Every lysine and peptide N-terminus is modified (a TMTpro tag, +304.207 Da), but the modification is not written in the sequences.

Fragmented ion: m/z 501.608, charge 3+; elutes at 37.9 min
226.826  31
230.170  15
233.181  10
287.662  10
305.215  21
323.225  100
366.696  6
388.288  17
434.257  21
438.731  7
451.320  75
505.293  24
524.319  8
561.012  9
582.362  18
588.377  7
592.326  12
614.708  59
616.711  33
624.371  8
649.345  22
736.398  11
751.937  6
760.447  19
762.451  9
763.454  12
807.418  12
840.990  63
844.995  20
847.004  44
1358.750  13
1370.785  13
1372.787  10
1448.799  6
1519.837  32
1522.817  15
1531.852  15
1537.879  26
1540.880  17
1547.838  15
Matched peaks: y1 451.320; y2 582.362; b1 434.257; b2 505.293; b3 592.326; b4 649.345; b6 807.418; y4-NH3 736.398; whole tag 305.215
What it could be:
  EASGTGNMK - 99%
Matched intensity: 25%; Backbone bonds with an ion: 7 of 8; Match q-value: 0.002; Protein: Glycogen phosphorylase, muscle form (PYGM, P00489); Position in protein: 673-681; Measured neutral mass: 1501.802 Da; Residues the ladder does not order: T5-G6

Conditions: Enzymatic digestion was performed using trypsin. The data come from Orbitrap Fusion Lumos.